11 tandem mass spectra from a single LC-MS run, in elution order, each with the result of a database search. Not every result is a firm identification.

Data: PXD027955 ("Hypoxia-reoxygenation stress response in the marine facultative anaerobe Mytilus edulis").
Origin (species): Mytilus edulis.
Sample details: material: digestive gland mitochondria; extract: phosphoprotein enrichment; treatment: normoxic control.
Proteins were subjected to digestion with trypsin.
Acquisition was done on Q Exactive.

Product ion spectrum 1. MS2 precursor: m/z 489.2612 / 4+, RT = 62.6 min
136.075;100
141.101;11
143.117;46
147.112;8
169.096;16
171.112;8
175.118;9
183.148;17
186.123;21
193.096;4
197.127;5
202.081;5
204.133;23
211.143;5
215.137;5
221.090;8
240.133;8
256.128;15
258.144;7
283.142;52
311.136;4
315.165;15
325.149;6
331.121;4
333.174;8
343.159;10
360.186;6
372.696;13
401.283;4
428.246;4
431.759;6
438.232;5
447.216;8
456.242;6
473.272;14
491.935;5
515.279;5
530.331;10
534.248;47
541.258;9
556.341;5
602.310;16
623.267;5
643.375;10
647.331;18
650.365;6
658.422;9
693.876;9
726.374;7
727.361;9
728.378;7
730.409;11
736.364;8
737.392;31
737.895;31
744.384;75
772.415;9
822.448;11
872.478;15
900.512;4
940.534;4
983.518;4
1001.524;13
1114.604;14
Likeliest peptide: FYGISSK[Carbamidomethyl]LEKPISNEGK
Assignment confidence: 0.90
Precursor error: -2.6 ppm | Bond coverage: 14 of 16
Annotation:
mz,ion
136.075,immonium Y
744.384,y7
283.142,a2
534.248,y5
143.117,int GI-CO
737.895,y13^2+ 13C
737.392,y13^2+
204.133,y2
186.123,y2-H2O
647.331,y6
183.148,int PI-CO
872.478,y8
315.165,y3-H2O
473.272,int ISSK[Carbamidomethyl]
1114.604,y10
1001.524,y9
372.696,y7^2+
822.448,y15^2+
541.258,int PISNE
693.876,y12^2+
727.361,y7-NH3
240.133,int EK-H2O
147.112,y1
171.112,int GI
333.174,y3
221.090,int YG
447.216,y4
726.374,y7-H2O
258.144,int EK
650.365,y11^2+
360.186,int SSK[Carbamidomethyl]
211.143,int PI
556.341,int K[Carbamidomethyl]LEK
202.081,int SN
515.279,int SK[Carbamidomethyl]LE
491.935,y13^3+
428.246,int K[Carbamidomethyl]LE
331.121,int SNE
983.518,y9-H2O
311.136,b2
193.096,int YG-CO

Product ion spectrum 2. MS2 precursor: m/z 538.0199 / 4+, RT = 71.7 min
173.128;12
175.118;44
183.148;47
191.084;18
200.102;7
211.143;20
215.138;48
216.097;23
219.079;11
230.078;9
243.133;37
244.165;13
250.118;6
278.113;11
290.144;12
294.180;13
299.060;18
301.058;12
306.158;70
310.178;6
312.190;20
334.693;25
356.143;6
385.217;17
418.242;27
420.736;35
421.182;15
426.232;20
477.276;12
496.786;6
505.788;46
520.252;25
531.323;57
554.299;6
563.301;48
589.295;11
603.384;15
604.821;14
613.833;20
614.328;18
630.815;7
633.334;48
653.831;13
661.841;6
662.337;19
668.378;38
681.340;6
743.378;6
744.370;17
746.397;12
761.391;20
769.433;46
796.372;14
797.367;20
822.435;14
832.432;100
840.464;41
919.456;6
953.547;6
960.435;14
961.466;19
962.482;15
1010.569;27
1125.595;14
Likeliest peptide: MSPITNYNTN[Deamidated]GLATHLKDR selected as M+2
Assignment confidence: 0.90
Bond coverage: 11 of 18
Annotation:
mz,ion
531.323,y4
563.301,y10^2+
215.138,int IT
183.148,int PI-CO
769.433,y6
505.788,y9^2+
175.118,y1
840.464,y7
668.378,y5
420.736,y7^2+
1010.569,y9
418.242,y3
334.693,y5^2+
216.097,int TN
312.190,int PIT
426.232,int PITN
211.143,int PI
662.337,y12-NH3^2+
191.084,a2
385.217,y6^2+
1125.595,y10
604.821,y11-H2O^2+
294.180,int PIT-H2O
290.144,y2
477.276,y8^2+
219.079,b2
278.113,int NY
589.295,int PITNY
554.299,y10-H2O^2+
743.378,y13-H2O^2+
250.118,int NY-CO
496.786,y9-H2O^2+
661.841,y12-H2O^2+
953.547,y8

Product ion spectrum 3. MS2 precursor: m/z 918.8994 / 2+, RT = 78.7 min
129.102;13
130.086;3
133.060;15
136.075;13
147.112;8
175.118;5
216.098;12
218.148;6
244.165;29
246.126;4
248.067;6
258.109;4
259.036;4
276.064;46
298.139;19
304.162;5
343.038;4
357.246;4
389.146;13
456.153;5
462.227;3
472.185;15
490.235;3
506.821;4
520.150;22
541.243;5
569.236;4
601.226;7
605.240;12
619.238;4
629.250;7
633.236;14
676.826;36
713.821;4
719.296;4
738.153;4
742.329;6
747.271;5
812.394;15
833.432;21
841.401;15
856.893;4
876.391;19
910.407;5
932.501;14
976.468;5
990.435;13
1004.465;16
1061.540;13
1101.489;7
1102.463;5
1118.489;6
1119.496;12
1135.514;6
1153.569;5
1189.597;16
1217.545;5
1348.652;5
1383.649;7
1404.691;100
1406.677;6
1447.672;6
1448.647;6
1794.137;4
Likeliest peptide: DC[Carbamidomethyl]ITEVQNPM[Oxidation]C[Carbamidomethyl]DIPK selected as M+1
Assignment confidence: 0.98
Bond coverage: 9 of 14
Annotation:
mz,ion
276.064,b2
244.165,y2
520.150,int PM[Oxidation]C[Carbamidomethyl]D
876.391,y7
812.394,y7-CH4SO
472.185,b4-H2O
633.236,int PM[Oxidation]C[Carbamidomethyl]DI
389.146,b3
990.435,y8
129.102,y1-H2O
1119.496,y9 13C
147.112,y1
1383.649,y12-CH4SO
601.226,b5-H2O
1118.489,y9
248.067,a2
1153.569,y10-CH4SO
357.246,y3
619.238,b5
130.086,y1-NH3

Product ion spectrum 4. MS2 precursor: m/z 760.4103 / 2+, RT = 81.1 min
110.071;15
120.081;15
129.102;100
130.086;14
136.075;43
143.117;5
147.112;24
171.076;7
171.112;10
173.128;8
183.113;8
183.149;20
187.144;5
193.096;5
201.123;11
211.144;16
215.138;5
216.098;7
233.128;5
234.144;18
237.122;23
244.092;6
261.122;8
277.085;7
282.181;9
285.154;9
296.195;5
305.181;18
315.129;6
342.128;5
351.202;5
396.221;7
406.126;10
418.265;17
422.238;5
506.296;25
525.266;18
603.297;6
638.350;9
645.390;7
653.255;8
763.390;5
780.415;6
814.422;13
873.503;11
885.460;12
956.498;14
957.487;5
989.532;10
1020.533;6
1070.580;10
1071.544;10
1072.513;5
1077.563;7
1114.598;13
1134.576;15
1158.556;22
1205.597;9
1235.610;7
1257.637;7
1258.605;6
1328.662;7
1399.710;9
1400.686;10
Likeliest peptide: VTLSEGPYHIAGFK selected as M+1
Assignment confidence: 0.80
Annotation:
mz,ion
129.102,y1-H2O
136.075,immonium Y
147.112,y1
110.071,immonium H
120.081,immonium F
130.086,y1-NH3
201.123,b2
989.532,y9
1205.597,y11
183.113,b2-H2O
173.128,a2
603.297,y11^2+
296.195,b3-H2O
351.202,y3
422.238,y4

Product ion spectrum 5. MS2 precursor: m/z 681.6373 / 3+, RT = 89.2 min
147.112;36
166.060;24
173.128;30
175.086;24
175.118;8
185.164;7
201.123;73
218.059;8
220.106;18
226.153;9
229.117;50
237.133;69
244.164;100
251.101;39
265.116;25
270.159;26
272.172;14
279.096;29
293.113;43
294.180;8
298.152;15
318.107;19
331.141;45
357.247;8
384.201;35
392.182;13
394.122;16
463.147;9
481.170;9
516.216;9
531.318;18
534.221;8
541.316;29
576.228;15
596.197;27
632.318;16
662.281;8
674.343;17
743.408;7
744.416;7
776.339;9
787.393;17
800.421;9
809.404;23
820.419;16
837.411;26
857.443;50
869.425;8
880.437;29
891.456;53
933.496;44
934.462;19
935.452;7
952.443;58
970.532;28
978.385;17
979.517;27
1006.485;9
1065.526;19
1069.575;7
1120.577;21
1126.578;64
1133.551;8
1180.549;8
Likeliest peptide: VEM[Oxidation]GTQNSDIDYDW[Oxidation]IPK
Assignment confidence: 0.75
Annotation:
mz,ion
244.164,y2
201.123,a2
952.443,y7
229.117,b2
147.112,y1
596.197,int DYDW[Oxidation]
837.411,y6
1065.526,y8
674.343,y5
978.385,b9
394.122,int DYD
392.182,int IDY
516.216,b5-H2O
481.170,int YDW[Oxidation]
226.153,y2-H2O
662.281,b6
357.247,y3
534.221,b5
1180.549,y9

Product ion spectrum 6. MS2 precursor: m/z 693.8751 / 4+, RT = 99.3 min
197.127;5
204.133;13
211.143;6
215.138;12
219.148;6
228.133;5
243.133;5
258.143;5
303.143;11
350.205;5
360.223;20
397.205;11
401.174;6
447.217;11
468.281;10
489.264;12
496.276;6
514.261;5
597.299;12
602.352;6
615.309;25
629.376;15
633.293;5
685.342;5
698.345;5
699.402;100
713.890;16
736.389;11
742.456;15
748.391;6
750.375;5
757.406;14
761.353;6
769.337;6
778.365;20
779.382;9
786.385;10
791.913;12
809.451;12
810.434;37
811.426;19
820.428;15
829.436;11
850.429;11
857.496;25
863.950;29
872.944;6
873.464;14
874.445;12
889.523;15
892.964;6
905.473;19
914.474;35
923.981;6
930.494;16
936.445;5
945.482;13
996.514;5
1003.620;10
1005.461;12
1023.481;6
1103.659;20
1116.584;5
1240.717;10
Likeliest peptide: YRPVLLFLTHGESSGSTVQPLEGVGK selected as M+1
Assignment confidence: 0.99
Bond coverage: 14 of 25
Annotation:
mz,ion
699.402,y7
810.434,y8-NH3
914.474,b17-H2O^2+
863.950,b16-H2O^2+
360.223,y4
1103.659,b9
713.890,b12^2+
742.456,b6
820.428,b15-H2O^2+
629.376,b5
889.523,b7
757.406,b13^2+
204.133,y2
215.138,int LT
809.451,y8-H2O
791.913,b14-H2O^2+
489.264,y5
829.436,b15^2+
303.143,b2-NH3
397.205,int PLEG
1240.717,b10
211.143,int PL
602.352,y6
496.276,int PLEGV
872.944,b16^2+
350.205,y7^2+
243.133,int LE
197.127,int PV
228.133,int VQ

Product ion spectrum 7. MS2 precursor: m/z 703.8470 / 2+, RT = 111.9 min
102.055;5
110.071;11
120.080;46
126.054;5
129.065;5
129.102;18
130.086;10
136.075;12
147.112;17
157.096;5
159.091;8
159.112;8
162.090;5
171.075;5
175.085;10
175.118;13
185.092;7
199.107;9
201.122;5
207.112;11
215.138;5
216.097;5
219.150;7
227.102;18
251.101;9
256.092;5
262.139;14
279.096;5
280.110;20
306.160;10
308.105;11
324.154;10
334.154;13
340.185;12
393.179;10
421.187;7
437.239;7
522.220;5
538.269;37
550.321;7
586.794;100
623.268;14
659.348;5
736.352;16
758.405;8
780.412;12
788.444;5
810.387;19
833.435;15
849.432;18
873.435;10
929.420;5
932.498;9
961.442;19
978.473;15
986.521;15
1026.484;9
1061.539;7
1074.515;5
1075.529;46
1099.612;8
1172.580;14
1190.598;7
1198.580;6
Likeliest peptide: unidentified

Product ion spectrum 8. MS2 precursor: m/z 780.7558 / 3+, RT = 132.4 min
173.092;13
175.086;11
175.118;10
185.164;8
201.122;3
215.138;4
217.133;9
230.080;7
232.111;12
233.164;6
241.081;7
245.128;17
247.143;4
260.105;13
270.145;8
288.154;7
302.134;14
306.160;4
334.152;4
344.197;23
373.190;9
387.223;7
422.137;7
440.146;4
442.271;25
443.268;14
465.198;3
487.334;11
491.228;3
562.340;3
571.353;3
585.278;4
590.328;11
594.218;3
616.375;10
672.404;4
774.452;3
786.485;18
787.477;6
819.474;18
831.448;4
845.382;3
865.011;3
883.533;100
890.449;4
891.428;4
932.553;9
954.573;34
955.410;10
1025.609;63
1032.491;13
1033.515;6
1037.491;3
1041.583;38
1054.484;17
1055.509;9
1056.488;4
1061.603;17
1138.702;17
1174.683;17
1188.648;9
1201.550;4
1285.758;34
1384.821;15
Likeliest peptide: TAEYM[Oxidation]PFVVFIAAPGIEALKR selected as M+1
Assignment confidence: 0.99
Bond coverage: 13 of 20
Annotation:
mz,ion
883.533,y8
1025.609,y10
954.573,y9
1285.758,y12
442.271,y8^2+
344.197,int PFV
786.485,y7
1138.702,y11
245.128,int PF
1054.484,b9
1384.821,y13
302.134,b3
173.092,b2
487.334,y4
590.328,int PFVVF
955.410,b8
175.118,y1
616.375,y5
217.133,int PF-CO
422.137,int EYM[Oxidation]-H2O
891.428,b8-CH4SO
247.143,int FV
1201.550,b10
440.146,int EYM[Oxidation]
594.218,b5-H2O
465.198,b4
491.228,int M[Oxidation]PFV

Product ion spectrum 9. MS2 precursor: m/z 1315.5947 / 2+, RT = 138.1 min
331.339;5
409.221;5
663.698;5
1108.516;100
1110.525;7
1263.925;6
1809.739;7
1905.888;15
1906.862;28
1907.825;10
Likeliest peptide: ALFDYNPEDDDLIPC[Carbamidomethyl]SQAGVSFR selected as M+1
Assignment confidence: 0.50
Other possibilities: ALFDYN[Deamidated]PEDDDLIPC[Carbamidomethyl]SQAGVSFR (prob. 0.10)
Annotation for the leading candidate:
mz,ion
1108.516,y10
1905.888,y17
409.221,y3

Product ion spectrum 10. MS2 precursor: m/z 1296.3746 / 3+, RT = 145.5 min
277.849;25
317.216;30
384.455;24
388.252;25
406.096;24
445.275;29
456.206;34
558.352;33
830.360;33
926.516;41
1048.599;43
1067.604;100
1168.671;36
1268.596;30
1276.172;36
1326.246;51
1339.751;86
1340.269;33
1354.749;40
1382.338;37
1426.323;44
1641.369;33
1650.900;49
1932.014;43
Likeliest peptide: LGTSDLSGGTFSLSN[Deamidated]IGAIGGTYARPVILPPEVSIGALGK
Assignment confidence: 0.35
Annotation:
mz,ion
1067.604,y11
1326.246,y27^2+
1650.900,y34^2+
1426.323,y29^2+
1168.671,y24^2+
456.206,b5-H2O
558.352,y6
317.216,y3
445.275,y5
388.252,y4

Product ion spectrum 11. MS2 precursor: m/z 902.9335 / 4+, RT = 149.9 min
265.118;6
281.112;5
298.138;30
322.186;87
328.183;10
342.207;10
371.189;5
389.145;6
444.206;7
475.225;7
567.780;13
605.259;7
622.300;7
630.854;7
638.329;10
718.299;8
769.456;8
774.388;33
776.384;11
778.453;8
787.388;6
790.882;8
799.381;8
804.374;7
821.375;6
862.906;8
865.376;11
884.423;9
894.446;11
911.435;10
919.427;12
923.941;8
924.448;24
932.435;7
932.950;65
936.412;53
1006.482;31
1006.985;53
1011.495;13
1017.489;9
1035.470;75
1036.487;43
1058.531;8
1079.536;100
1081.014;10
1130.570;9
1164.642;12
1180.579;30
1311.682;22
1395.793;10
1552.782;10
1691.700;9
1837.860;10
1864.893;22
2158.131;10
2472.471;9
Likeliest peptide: DVLM[Oxidation]QDFAVVESVFFPSEGSNLTPAHHLSDFR selected as M+1
Assignment confidence: 0.90
Bond coverage: 15 of 31
Annotation:
mz,ion
1079.536,y9
322.186,y2
1035.470,b9
932.950,y17^2+
936.412,b8
1006.985,y18^2+ 13C
774.388,y6
1006.482,y18^2+
1180.579,y10
924.448,y17-NH3^2+
1864.893,y17
865.376,b7
776.384,y14^2+
328.183,b3
638.329,y11-H2O^2+
911.435,y7
884.423,y16^2+
718.299,b6
923.941,y17-H2O^2+
622.300,y17^3+
475.225,b4